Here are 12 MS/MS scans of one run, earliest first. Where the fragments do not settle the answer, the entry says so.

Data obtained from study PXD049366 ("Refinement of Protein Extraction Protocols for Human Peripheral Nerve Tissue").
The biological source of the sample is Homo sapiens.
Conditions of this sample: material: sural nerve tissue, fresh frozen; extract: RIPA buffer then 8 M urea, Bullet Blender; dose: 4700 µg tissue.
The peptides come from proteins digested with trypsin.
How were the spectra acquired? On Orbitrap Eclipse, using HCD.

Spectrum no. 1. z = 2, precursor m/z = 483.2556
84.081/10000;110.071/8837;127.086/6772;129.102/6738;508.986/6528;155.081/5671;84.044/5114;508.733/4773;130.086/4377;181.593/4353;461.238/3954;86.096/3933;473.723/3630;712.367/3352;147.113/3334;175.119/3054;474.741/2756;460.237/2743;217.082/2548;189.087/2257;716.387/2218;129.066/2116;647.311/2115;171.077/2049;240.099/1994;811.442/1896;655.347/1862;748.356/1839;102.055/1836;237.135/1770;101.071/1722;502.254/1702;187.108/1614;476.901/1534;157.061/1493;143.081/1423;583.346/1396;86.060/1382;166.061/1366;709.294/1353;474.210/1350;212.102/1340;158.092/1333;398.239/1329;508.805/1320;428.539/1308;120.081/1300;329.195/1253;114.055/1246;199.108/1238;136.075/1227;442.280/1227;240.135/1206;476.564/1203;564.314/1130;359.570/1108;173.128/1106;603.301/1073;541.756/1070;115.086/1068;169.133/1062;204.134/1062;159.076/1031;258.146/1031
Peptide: GPVGP[Oxidation]SGPPGK
Probability: 50%
Alternative assignments: GPVGPSGPP[Oxidation]GK (20%)
Same sequence; the site is what is uncertain.
Matched peaks (best match):
84.081 imm(K-NH3)
127.086 a2
129.102 y1-H2O
130.086 y1-NH3
147.113 y1
155.081 b2
187.108 y2-NH3
204.134 y2
398.239 y4
474.741 p-NH3++
647.311 b8-H2O
655.347 y7
712.367 y8

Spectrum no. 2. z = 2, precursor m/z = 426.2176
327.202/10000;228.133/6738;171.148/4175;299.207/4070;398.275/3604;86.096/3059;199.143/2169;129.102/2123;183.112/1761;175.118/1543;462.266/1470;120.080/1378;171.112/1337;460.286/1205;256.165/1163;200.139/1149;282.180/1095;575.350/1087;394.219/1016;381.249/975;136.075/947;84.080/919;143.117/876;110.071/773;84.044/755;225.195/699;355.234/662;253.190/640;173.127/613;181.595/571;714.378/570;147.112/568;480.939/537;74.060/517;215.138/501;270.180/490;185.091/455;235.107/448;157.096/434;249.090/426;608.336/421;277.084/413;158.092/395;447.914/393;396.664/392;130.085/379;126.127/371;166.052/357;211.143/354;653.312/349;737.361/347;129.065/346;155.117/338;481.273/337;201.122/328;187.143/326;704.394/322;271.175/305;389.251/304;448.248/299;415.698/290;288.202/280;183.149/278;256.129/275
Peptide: M[Oxidation]ELSSLR
Probability: 85%
Formula: C34H62N10O13S
Precursor mass error: -1.4 ppm
Share of listed intensity explained: 15%
Cleavages seen: 5 of 6
Termini: one end was not made by the enzyme
Stretches of unproven order: none
Matched peaks:
84.044 imm(E-H2O)
86.096 imm(L/I)
158.092 y1-NH3
175.118 y1
249.090 a2
271.175 y2-NH3
277.084 b2
288.202 y2
394.219 p-CH4SO++
462.266 y4
575.350 y5
704.394 y6

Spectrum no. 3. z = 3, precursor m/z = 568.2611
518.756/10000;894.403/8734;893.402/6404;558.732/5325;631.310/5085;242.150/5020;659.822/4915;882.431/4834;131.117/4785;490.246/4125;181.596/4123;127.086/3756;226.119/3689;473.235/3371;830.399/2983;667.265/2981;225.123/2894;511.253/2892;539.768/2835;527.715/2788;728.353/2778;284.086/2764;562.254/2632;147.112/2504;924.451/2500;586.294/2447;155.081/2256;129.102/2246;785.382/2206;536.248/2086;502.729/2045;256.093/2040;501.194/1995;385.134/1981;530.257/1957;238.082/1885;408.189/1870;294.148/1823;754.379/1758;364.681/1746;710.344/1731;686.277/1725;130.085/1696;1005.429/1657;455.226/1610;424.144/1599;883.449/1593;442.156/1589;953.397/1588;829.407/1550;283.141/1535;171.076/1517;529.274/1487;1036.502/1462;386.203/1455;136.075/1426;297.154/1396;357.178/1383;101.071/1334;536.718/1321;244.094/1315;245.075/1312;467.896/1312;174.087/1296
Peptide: N[Ammonia-loss]GETGPQGPPGPTGPGGDK
Probability: 70%
Matched peaks:
101.071 imm(Q)
129.102 y1-H2O
130.085 y1-NH3
147.112 y1
256.093 a3
283.141 GPQ internal
284.086 b3
364.681 y8++
385.134 b4
424.144 b5-H2O
442.156 b5
455.226 y5-H2O
473.235 y5
490.246 y11++
518.756 y12++
530.257 y6
562.254 p-H2O+++
631.310 y7
659.822 y15++
667.265 b7
710.344 y16++
728.353 y8
785.382 y9
882.431 y10
1036.502 y12

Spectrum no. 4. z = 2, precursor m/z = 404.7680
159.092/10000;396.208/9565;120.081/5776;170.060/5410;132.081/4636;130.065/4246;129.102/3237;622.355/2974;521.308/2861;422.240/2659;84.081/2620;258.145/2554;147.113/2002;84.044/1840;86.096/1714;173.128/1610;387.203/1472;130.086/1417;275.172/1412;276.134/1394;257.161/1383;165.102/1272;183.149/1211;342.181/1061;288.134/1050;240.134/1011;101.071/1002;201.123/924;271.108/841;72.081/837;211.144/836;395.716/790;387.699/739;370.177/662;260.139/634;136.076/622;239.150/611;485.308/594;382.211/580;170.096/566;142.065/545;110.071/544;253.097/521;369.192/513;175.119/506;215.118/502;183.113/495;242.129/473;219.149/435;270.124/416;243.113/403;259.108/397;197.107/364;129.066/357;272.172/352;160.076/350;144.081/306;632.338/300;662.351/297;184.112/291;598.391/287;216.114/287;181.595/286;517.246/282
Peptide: PLIPLQK
Probability: 40%
Matched peaks:
84.044 imm(Q-NH3)
84.081 imm(K-NH3)
86.096 imm(L/I)
101.071 imm(Q)
129.102 y1-H2O
130.086 y1-NH3
147.113 y1
183.149 a2
211.144 b2
257.161 y2-H2O
258.145 y2-NH3
275.172 y2
485.308 y4
598.391 y5

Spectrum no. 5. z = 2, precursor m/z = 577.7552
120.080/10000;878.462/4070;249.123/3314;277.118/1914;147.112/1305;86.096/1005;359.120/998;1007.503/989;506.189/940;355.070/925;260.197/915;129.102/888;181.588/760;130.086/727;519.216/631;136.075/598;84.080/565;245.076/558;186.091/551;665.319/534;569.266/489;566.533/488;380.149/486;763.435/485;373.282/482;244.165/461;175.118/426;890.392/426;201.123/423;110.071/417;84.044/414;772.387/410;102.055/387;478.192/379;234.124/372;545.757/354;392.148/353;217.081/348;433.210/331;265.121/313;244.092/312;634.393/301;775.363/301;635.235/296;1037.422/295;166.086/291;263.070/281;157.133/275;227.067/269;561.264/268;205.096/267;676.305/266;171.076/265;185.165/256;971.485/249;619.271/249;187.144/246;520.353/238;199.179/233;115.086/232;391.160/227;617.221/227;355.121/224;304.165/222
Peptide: FGVEQDVDM[Oxidation]V
Probability: 95%
Formula: C49H75N11O19S
Precursor mass error: -0.3 ppm
Share of listed intensity explained: 32%
Cleavages seen: 8 of 9
Species: Homo sapiens
Termini: one end was not made by the enzyme
Stretches of unproven order: F1-G2
Matched peaks:
84.044 imm(E-H2O)
102.055 imm(E)
120.080 imm(F)
201.123 y2-CH4SO
205.096 b2
265.121 y2
304.165 b3
380.149 y3
433.210 b4
545.757 p-CH4SO++
561.264 b5
676.305 b6
775.363 b7
890.392 b8
1037.422 b9

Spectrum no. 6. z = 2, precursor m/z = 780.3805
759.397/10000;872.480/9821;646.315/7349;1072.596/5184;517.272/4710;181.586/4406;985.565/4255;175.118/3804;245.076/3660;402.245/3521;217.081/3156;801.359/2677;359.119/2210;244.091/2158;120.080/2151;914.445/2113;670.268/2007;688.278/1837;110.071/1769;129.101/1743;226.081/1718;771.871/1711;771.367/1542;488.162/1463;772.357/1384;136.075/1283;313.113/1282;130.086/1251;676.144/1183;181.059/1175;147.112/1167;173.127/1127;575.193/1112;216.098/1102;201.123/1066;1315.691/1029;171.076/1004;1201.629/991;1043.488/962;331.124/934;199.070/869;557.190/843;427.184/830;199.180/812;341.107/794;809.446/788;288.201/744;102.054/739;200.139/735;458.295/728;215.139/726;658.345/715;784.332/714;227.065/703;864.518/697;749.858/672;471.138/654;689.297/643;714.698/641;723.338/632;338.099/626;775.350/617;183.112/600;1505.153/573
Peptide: DENESLLLEDNIR
Probability: 99%
Formula: C64H106N18O27
Precursor mass error: -0.7 ppm
Share of listed intensity explained: 74%
Cleavages seen: 11 of 12
Species: Homo sapiens
Termini: one end was not made by the enzyme
Stretches of unproven order: D1-E2
Matched peaks:
102.054 imm(E)
173.127 SL-CO internal
175.118 y1
183.112 SL-H2O internal
201.123 SL internal
216.098 EN-CO internal
217.081 a2
226.081 EN-H2O internal
227.065 b2-H2O
244.091 EN internal
245.076 b2
288.201 y2
331.124 a3
341.107 b3-H2O
359.119 b3
402.245 y3
471.138 b4-NH3
488.162 b4
517.272 y4
575.193 b5
646.315 y5
658.345 y11++
670.268 b6-H2O
688.278 b6
759.397 y6
771.367 p-H2O++
771.871 p-NH3++
784.332 b7-NH3
801.359 b7
872.480 y7
914.445 b8
985.565 y8
1043.488 b9
1072.596 y9
1201.629 y10
1315.691 y11

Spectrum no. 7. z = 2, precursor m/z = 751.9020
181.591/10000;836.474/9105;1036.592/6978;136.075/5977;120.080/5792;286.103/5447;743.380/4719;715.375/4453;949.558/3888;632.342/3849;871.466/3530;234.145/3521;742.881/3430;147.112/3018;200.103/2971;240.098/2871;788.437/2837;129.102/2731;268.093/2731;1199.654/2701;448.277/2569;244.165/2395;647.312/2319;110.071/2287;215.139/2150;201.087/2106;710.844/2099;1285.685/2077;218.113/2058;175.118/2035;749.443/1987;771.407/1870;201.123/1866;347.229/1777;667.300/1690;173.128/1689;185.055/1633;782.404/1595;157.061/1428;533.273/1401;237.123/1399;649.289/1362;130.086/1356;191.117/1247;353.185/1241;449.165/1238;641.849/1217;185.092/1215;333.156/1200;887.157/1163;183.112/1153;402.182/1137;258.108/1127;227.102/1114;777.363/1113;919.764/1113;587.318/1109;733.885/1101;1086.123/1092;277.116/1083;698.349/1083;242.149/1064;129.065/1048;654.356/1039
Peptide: FANSLVGVQQQLQA
Probability: 90%
Formula: C66H107N19O21
Precursor mass error: +0.4 ppm
Share of listed intensity explained: 25%
Cleavages seen: 6 of 13
Species: Homo sapiens
Termini: one end was not made by the enzyme
Stretches of unproven order: F1-N3, S4-L5, G7-V8, Q10-L12, Q13-A14
Matched peaks:
120.080 imm(F)
191.117 a2
200.103 y2-H2O
201.087 y2-NH3
218.113 y2
333.156 b3
402.182 b4-H2O
533.273 b5
587.318 y5
632.342 b6
698.349 y6-NH3
715.375 y6
771.407 b8-NH3
788.437 b8
871.466 y8
1285.685 b12

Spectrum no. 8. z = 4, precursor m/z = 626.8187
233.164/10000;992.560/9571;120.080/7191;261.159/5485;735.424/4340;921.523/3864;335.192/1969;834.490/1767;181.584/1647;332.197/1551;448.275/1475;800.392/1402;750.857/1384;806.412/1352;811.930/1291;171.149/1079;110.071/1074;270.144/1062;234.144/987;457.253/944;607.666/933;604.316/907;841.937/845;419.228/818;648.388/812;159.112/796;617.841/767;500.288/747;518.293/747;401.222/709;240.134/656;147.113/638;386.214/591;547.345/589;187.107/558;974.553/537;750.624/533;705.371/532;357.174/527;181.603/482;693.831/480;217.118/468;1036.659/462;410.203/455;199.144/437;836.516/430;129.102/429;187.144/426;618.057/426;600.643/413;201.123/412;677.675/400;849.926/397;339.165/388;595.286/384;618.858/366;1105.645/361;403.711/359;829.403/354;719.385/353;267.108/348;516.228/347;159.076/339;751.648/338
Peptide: HETLNPDSHLIENVVTTFAPNR
Probability: 98%
Formula: C109H170N32O36
Precursor mass error: +0.1 ppm
Share of listed intensity explained: 23%
Cleavages seen: 11 of 21
Species: Homo sapiens
Termini: one end was not made by the enzyme
Stretches of unproven order: H1-E2, T3-N5, P6-H9, L10-E12, P20-R22
Matched peaks:
110.071 imm(H)
120.080 imm(F)
267.108 b2
339.165 IEN-H2O internal
357.174 IEN internal
386.214 y3
403.711 y7++
457.253 y4
516.228 b9++
595.286 b5
600.643 b16+++
604.316 y5
693.831 b12++
705.371 y6
750.857 b13++
800.392 b14++
806.412 y7
849.926 b15++

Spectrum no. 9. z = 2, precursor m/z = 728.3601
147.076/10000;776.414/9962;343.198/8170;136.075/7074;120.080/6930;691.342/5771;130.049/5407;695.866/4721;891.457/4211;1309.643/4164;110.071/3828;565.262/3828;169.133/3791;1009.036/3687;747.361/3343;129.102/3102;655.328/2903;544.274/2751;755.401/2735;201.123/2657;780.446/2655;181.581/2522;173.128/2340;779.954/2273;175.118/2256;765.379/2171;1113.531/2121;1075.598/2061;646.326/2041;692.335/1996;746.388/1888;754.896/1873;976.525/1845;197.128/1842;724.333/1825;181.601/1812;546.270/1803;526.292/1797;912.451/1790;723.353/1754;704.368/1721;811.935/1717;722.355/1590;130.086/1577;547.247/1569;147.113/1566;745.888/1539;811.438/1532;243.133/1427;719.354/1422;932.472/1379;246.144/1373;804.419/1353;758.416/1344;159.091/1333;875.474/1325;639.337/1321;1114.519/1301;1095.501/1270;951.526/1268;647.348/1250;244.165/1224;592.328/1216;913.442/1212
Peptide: ASYSGVSLFSNPVQ
Probability: 99%
Formula: C65H98N16O22
Precursor mass error: +1.0 ppm
Share of listed intensity explained: 49%
Cleavages seen: 7 of 13
Species: Homo sapiens
Termini: one end was not made by the enzyme
Stretches of unproven order: A1-V6, S10-N11
Matched peaks:
120.080 imm(F)
130.049 y1-NH3
136.075 imm(Y)
147.076 y1
169.133 PV-CO internal
173.128 SL-CO internal
197.128 PV internal
201.123 SL internal
246.144 y2
343.198 y3
544.274 y5
547.247 b6-H2O
565.262 b6
691.342 y6
719.354 p-H2O++
747.361 b8-H2O
765.379 b8
804.419 y7
891.457 y8
912.451 b9
1095.501 b11-H2O
1113.531 b11
1309.643 b13

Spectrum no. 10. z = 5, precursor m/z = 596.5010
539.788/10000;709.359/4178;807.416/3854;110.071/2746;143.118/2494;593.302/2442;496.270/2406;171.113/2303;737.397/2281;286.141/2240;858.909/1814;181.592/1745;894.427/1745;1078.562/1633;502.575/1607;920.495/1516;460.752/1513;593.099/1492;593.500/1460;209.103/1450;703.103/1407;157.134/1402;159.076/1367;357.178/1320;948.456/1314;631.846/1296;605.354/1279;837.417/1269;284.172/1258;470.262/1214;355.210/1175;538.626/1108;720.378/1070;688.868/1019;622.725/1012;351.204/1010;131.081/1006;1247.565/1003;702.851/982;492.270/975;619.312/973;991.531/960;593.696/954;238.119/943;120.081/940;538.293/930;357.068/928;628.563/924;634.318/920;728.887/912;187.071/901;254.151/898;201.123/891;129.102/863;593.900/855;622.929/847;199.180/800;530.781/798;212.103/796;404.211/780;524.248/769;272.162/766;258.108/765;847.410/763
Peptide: VADALTNAVAHVDD[Dehydrated]MPNALSALSDLHAHK
Probability: 35%
Alternative assignments: VADALTNAVAHVD[Dehydrated]DMPNALSALSDLHAHK (35%); VADALT[Dehydrated]NAVAHVDDMPNALSALSDLHAHK (15%)
Same sequence; the site is what is uncertain.
Species: Homo sapiens
Matched peaks (best match):
110.071 imm(H)
129.102 y1-H2O
131.081 SA-CO internal
143.118 a2
159.076 SA internal
171.113 b2
187.071 AD internal
201.123 LS internal
209.103 AH internal
212.103 PN internal
254.151 ALS-H2O internal
258.108 ADA internal
272.162 ALS internal
284.172 y2
286.141 b3
355.210 y3
357.178 b4
404.211 y7++
460.752 y8++
470.262 b5
492.270 y4
496.270 y9++
530.781 y10-H2O++
539.788 y10++
593.099 p-NH3^5
593.302 p-NH3^5 13C
593.500 p-NH3^5 13C2
593.696 p-NH3^5 13C3
605.354 y5
631.846 y12++
688.868 y13++
720.378 y6
728.887 y14-NH3++
737.397 y14++
807.416 y7
858.909 b17++
894.427 b18++
920.495 y8
991.531 y9
1078.562 y10

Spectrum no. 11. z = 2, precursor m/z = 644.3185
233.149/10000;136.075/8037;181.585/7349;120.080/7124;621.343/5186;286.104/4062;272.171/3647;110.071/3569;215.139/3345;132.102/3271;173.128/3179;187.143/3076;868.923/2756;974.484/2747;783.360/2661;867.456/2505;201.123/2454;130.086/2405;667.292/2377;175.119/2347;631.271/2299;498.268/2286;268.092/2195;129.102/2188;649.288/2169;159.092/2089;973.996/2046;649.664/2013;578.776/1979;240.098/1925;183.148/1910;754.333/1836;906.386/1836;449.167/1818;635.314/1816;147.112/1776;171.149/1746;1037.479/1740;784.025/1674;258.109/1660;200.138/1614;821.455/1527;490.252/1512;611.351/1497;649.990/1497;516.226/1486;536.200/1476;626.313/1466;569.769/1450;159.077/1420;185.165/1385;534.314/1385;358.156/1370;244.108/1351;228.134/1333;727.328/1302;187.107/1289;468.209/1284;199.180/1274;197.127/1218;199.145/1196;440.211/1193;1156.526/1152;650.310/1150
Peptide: DSTYSLSSTLTL
Probability: 80%
Matched peaks:
132.102 y1
136.075 imm(Y)
215.139 y2-H2O
233.149 y2
286.104 b3-H2O
449.167 b4-H2O
534.314 y5
536.200 b5-H2O
621.343 y6
635.314 p-H2O++
649.288 b6-H2O
667.292 b6
754.333 b7
821.455 y8
1037.479 b10-H2O
1156.526 b11

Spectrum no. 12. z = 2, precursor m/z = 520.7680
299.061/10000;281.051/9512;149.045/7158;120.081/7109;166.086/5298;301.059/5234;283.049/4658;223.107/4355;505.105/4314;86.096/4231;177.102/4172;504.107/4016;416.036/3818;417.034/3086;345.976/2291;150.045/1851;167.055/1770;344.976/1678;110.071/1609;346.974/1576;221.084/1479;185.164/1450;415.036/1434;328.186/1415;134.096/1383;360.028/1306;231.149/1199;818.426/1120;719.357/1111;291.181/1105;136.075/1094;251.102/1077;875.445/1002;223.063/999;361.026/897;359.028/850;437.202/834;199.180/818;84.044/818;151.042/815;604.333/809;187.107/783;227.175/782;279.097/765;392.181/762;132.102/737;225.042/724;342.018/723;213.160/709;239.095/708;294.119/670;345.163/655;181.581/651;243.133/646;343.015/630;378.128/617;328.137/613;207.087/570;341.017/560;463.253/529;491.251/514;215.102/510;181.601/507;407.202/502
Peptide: LVDYLDVGF
Probability: 99%
Formula: C50H73N9O15
Precursor mass error: -1.1 ppm
Share of listed intensity explained: 26%
Cleavages seen: 7 of 8
Species: Homo sapiens
Termini: one end was not made by the enzyme
Stretches of unproven order: L1-V2
Matched peaks:
86.096 imm(L/I)
120.081 imm(F)
136.075 imm(Y)
166.086 y1
185.164 a2
213.160 b2
223.107 y2
328.186 b3
392.181 DYL internal
437.202 y4
463.253 a4
491.251 b4
604.333 b5
719.357 b6
818.426 b7
875.445 b8